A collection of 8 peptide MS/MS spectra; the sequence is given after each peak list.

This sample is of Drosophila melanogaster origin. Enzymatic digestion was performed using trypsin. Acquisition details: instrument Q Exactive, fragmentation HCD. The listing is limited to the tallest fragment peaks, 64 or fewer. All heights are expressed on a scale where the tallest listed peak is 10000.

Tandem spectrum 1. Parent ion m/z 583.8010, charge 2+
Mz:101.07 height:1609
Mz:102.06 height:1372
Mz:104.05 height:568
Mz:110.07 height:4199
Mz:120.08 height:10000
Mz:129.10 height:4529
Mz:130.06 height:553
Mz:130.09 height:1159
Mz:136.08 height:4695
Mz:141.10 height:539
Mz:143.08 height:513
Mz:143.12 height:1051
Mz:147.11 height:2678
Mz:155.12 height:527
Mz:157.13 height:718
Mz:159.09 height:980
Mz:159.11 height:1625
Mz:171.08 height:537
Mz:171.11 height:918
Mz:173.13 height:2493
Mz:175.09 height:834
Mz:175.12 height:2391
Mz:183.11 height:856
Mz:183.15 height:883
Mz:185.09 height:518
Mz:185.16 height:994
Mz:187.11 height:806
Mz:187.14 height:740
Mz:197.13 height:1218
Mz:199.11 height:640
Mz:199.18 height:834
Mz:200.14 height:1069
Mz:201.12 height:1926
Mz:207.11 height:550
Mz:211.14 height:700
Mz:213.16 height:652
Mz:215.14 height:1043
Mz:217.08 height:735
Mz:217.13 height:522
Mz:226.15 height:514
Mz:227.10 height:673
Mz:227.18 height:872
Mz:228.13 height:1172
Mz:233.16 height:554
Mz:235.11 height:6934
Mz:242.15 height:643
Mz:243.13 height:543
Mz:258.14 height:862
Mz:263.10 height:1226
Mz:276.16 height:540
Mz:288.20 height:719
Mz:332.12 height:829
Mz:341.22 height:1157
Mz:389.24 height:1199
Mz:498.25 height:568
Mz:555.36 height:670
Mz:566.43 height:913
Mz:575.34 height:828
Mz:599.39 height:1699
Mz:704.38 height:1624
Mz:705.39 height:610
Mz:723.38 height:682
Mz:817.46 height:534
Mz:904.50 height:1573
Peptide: DFSIESVIEK (99%)
Molecular formula: C52H83N11O19
Calculated monoisotopic mass: 1165.5867 Da
Fragment assignments: 147.11 [y1], 276.16 [y2], 389.24 [y3], 575.34 [y5], 704.38 [y6], 817.46 [y7], 904.50 [y8], 263.10 [b2], 129.10 [y1-H2O], 130.09 [y1-NH3], 258.14 [y2-H2O], 332.12 [b3-H2O], 235.11 [a2], 102.06 [Imm-E], 120.08 [Imm-F]

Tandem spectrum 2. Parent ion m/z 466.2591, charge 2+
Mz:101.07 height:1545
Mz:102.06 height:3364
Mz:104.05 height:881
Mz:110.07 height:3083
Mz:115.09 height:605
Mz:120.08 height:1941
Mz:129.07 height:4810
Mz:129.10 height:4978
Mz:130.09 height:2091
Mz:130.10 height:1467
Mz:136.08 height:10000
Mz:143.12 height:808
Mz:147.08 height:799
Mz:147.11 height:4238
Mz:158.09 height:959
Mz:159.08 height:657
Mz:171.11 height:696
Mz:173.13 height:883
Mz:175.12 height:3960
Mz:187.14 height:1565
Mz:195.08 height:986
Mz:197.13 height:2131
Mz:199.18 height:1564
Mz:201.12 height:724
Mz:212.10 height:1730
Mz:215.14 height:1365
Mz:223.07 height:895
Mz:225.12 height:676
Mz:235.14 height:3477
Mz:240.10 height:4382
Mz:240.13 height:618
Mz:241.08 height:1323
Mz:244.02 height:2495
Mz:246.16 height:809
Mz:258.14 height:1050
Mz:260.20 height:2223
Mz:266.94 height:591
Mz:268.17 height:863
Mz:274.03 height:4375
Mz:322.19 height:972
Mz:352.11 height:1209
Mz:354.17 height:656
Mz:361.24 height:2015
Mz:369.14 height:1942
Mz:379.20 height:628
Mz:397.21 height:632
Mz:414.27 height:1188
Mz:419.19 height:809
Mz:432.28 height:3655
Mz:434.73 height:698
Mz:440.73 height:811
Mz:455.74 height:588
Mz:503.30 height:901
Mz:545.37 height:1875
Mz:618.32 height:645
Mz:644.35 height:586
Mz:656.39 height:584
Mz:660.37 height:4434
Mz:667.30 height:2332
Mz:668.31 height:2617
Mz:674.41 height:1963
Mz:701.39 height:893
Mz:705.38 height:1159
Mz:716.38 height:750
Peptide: EQELATLK (99%)
Molecular formula: C40H70N10O15
Calculated monoisotopic mass: 930.5022 Da
Fragment assignments: 147.11 [y1], 260.20 [y2], 361.24 [y3], 432.28 [y4], 545.37 [y5], 674.41 [y6], 129.10 [y1-H2O], 130.09 [y1-NH3], 414.27 [y4-H2O], 656.39 [y6-H2O], 240.10 [b2-H2O], 241.08 [b2-NH3], 369.14 [b3-H2O], 102.06 [a1], 101.07 [Imm-Q]

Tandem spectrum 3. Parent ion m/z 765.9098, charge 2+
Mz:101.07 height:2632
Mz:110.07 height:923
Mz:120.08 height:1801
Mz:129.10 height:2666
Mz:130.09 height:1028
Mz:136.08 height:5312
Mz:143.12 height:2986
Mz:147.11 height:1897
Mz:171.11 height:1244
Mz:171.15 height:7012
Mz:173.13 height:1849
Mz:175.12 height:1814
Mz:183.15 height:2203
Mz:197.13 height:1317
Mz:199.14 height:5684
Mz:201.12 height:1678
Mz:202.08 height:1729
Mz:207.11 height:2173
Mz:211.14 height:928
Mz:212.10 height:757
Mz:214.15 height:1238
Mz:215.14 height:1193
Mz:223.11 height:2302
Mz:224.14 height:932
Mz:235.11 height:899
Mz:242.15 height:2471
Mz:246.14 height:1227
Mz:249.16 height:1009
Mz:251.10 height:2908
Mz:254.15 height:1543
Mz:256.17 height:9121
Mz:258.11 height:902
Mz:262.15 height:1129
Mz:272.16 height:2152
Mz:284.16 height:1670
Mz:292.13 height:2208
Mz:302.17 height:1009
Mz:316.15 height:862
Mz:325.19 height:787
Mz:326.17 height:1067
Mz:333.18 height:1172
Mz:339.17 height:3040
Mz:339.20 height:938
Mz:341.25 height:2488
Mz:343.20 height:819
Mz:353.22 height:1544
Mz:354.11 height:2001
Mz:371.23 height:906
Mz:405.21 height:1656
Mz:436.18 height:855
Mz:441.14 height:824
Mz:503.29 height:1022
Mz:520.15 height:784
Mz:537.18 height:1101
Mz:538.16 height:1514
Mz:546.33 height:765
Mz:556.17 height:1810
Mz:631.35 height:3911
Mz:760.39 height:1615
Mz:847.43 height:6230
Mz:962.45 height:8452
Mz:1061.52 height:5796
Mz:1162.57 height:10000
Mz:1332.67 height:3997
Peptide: VVGITVDSEGAGAISR (99%)
Molecular formula: C64H111N19O24
Calculated monoisotopic mass: 1529.8049 Da
Fragment assignments: 175.12 [y1], 262.15 [y2], 503.29 [y5], 631.35 [y7], 760.39 [y8], 847.43 [y9], 962.45 [y10], 1061.52 [y11], 1162.57 [y12], 1332.67 [y14], 199.14 [b2], 256.17 [b3], 171.15 [a2], 143.12 [int(GI-CO)], 171.11 [int(GI)], 173.13 [int(TV-CO)], 197.13 [int(IT-H2O)], 201.12 [int(TV)], 215.14 [int(IT)], 242.15 [int(GAI)], 254.15 [int(GIT-H2O)], 258.11 [int(EGA)], 272.16 [int(GIT)], 316.15 [int(TVD)], 371.23 [int(VGIT)]

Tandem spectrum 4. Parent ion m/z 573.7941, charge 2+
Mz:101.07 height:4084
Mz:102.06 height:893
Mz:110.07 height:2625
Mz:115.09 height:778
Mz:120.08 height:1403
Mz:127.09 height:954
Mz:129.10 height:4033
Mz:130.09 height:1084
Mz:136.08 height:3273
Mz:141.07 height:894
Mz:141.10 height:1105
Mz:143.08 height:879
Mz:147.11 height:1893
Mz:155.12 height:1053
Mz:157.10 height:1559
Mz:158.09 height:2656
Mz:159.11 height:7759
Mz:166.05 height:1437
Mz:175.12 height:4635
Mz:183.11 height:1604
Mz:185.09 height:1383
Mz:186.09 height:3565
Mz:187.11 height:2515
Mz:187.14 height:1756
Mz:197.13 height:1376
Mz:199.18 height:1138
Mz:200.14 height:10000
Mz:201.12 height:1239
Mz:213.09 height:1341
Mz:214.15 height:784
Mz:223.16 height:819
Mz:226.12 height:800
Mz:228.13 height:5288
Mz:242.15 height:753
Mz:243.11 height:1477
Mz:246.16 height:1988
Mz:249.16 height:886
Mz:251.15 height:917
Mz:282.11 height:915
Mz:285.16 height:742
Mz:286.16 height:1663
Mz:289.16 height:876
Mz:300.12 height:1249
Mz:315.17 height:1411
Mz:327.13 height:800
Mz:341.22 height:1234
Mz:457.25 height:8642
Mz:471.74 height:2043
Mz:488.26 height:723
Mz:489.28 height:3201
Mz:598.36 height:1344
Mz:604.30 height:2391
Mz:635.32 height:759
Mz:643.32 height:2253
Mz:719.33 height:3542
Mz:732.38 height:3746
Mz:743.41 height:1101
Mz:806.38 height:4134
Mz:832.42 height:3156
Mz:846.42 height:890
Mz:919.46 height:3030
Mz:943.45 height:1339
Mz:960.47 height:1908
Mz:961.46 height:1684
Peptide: SVQLDDSINR (90%)
Molecular formula: C46H79N15O19
Calculated monoisotopic mass: 1145.5677 Da
Fragment assignments: 175.12 [y1], 289.16 [y2], 489.28 [y4], 604.30 [y5], 719.33 [y6], 832.42 [y7], 960.47 [y8], 187.11 [b2], 315.17 [b3], 158.09 [y1-NH3], 943.45 [y8-NH3], 471.74 [y8-H2O^2], 159.11 [a2], 341.22 [int(VQL)], 101.07 [Imm-Q]

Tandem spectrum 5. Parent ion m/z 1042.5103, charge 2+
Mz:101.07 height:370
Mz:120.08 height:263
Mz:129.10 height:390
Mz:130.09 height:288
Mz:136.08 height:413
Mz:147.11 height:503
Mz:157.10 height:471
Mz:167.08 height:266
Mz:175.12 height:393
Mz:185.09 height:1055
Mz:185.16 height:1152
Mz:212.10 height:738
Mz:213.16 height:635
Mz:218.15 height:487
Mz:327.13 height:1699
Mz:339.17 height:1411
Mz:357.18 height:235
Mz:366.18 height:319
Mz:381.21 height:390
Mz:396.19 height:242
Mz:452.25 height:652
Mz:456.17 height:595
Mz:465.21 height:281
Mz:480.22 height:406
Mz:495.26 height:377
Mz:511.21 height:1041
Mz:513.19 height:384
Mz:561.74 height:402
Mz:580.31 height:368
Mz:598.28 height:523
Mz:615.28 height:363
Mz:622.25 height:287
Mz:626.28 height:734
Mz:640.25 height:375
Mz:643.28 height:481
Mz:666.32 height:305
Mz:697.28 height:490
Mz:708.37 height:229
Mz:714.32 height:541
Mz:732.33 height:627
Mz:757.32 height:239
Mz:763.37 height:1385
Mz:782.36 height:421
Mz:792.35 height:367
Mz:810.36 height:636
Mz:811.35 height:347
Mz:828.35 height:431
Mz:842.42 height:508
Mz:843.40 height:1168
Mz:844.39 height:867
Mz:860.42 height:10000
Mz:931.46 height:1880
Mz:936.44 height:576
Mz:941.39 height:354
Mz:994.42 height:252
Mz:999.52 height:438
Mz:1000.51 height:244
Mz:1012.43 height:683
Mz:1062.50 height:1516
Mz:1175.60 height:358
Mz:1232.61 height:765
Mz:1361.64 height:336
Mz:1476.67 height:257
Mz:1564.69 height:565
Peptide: IVPSPNDEGIMAPPGNNYAK (99%)
Molecular formula: C91H142N24O30S
Calculated monoisotopic mass: 2083.0044 Da
Fragment assignments: 147.11 [y1], 218.15 [y2], 381.21 [y3], 495.26 [y4], 666.32 [y6], 763.37 [y7], 860.42 [y8], 931.46 [y9], 1062.50 [y10], 1175.60 [y11], 1232.61 [y12], 1361.64 [y13], 1476.67 [y14], 844.39 [y16^2], 936.44 [y18^2], 213.16 [b2], 129.10 [y1-H2O], 130.09 [y1-NH3], 843.40 [y8-NH3], 185.16 [a2], 157.10 [int(PS-CO)], 167.08 [int(PS-H2O)], 185.09 [int(PS)], 212.10 [int(PN)], 327.13 [int(PND)], 366.18 [int(PPGN)], 396.19 [int(PSPN)], 456.17 [int(PNDE)], 480.22 [int(PPGNN)], 511.21 [int(PSPND)], 513.19 [int(PNDEG)], 626.28 [int(PNDEGI)], 640.25 [int(PSPNDE)], 643.28 [int(PPGNNY)], 136.08 [Imm-Y]

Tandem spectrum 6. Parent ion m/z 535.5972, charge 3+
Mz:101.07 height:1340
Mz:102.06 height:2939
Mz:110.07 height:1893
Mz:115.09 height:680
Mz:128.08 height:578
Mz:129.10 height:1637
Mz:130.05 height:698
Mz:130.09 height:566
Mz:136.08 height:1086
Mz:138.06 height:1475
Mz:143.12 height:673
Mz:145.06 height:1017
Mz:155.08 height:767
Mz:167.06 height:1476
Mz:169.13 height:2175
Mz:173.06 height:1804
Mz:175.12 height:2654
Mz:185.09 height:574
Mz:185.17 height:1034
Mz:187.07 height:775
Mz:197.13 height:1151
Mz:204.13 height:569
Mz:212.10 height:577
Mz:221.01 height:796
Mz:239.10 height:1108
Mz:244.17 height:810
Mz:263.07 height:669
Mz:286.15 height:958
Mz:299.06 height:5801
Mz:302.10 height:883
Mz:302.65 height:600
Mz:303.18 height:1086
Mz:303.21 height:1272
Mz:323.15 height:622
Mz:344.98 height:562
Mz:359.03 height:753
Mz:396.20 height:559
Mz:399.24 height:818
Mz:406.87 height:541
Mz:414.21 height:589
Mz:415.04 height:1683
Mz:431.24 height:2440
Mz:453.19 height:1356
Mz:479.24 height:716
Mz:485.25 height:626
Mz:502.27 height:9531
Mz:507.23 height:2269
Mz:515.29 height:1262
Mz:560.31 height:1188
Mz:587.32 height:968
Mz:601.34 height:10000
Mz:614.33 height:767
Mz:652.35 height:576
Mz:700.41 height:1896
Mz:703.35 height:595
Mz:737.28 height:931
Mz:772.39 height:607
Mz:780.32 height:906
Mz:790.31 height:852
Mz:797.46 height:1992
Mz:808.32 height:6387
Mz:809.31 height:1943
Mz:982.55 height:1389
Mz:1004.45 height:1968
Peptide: DGEPSHGGAPVVAQQR (99%)
Molecular formula: C66H105N23O24
Calculated monoisotopic mass: 1603.7703 Da
Fragment assignments: 175.12 [y1], 303.18 [y2], 431.24 [y3], 502.27 [y4], 601.34 [y5], 700.41 [y6], 797.46 [y7], 399.24 [y7^2], 982.55 [y10], 560.31 [y11^2], 652.35 [y13^2], 173.06 [b2], 302.10 [b3], 737.28 [b8], 808.32 [b9], 453.19 [b10^2], 1004.45 [b11], 286.15 [y2-NH3], 414.21 [y3-NH3], 485.25 [y4-NH3], 790.31 [b9-H2O], 145.06 [a2], 169.13 [int(PV-CO)], 185.09 [int(PS)], 187.07 [int(GE)], 197.13 [int(PV)], 323.15 [int(HGGA)], 507.23 [int(PSHGGA)], 101.07 [Imm-Q], 102.06 [Imm-E], 110.07 [Imm-H]

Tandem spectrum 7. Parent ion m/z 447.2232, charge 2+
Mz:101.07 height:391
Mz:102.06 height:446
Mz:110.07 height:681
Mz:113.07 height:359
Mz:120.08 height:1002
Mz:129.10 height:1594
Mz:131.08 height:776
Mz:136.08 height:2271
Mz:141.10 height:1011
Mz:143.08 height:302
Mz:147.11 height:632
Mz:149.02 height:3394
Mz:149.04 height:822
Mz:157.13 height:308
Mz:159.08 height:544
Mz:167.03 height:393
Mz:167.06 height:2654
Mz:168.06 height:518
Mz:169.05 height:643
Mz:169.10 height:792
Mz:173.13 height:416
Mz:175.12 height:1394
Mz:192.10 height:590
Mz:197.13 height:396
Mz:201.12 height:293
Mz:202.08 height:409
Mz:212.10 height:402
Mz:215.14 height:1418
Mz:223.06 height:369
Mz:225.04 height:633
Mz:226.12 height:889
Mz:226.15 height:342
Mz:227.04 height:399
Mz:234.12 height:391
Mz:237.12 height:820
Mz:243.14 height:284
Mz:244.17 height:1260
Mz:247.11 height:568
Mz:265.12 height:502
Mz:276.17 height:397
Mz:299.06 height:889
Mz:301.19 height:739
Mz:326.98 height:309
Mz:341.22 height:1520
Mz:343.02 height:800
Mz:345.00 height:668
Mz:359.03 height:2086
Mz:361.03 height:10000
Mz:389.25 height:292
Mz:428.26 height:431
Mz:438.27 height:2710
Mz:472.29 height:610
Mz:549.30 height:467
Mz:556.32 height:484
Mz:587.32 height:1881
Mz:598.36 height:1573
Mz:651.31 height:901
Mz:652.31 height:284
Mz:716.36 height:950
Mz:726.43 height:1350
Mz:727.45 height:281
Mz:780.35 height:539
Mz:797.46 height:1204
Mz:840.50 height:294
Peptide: LEDM(+15.99)ITR (90%)
Molecular formula: C36H64N10O14S
Calculated monoisotopic mass: 892.4324 Da
Fragment assignments: 175.12 [y1], 276.17 [y2], 389.25 [y3], 651.31 [y5], 780.35 [y6], 243.14 [b2], 472.29 [y4-CH4SO], 587.32 [y5-CH4SO], 716.36 [y6-CH4SO], 215.14 [a2], 102.06 [Imm-E]

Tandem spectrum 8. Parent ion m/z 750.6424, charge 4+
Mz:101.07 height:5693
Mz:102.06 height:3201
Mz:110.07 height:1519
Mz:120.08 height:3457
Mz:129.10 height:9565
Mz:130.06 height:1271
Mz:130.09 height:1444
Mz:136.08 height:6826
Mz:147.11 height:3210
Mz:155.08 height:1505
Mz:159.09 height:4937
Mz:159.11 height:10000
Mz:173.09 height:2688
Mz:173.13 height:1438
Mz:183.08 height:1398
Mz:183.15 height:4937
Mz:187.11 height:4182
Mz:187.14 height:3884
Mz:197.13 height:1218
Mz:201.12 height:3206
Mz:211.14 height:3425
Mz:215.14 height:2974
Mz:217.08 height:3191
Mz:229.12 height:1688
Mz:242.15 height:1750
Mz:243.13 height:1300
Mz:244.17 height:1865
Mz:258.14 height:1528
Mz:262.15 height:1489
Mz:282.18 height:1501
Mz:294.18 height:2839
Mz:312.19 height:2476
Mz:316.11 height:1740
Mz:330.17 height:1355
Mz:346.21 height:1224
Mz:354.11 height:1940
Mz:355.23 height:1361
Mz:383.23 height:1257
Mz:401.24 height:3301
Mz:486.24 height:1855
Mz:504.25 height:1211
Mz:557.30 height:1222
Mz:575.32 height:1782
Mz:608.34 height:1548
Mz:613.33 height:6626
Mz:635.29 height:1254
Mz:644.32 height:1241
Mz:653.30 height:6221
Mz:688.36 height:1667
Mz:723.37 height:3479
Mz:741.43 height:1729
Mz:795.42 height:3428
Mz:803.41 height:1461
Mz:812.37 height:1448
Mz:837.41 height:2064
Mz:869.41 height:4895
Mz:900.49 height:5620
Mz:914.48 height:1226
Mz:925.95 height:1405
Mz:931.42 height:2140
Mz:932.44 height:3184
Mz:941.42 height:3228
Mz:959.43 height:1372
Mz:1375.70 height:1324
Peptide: EADLSKGEELQPLTLSLDKELDQTAQK (90%)
Molecular formula: C128H215N33O49
Calculated monoisotopic mass: 2998.5346 Da
Fragment assignments: 147.11 [y1], 346.21 [y3], 575.32 [y5], 803.41 [y7], 1375.70 [y12], 688.36 [y12^2], 795.42 [y14^2], 900.49 [y16^2], 316.11 [b3], 644.32 [b6], 959.43 [b9], 129.10 [y1-H2O], 130.09 [y1-NH3], 258.14 [y2-NH3], 183.08 [b2-H2O], 812.37 [b8-H2O], 941.42 [b9-H2O], 102.06 [a1], 173.09 [a2], 294.18 [int(PLT-H2O)], 312.19 [int(PLT)], 101.07 [Imm-Q]